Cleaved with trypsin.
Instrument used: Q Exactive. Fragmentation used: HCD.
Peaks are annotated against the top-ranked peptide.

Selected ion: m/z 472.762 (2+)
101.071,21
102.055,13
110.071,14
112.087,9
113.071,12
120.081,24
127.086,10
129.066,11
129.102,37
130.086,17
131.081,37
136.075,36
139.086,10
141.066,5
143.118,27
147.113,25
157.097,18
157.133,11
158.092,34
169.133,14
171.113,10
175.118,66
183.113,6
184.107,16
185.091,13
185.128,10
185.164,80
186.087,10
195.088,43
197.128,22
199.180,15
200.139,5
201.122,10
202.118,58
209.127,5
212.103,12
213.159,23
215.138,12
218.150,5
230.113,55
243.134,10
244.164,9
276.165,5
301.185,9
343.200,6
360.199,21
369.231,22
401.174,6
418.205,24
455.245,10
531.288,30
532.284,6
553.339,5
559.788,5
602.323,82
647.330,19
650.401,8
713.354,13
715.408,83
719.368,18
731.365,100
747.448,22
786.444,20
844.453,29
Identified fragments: 175.12 = y(1) +R | 418.21 = y(4) +GAD | 531.29 = y(5) +L | 602.32 = y(6) +A | 715.41 = y(7) +L | 786.44 = y(8) +A | 230.11 = b(2) +[Carbamidomethyl]-TA | 343.20 = b(3) +L | 158.09 = y(1)-NH3 | 401.17 = y(4)-NH3 | 212.10 = b(2)-H2O | 131.08 = a(1) | 202.12 = a(2) | 112.09 = immonium R-NH3
Best hit: [Carbamidomethyl]-TALALGADR
Estimated confidence: 80%
Competing matches: none
Measured neutral mass: 943.509 Da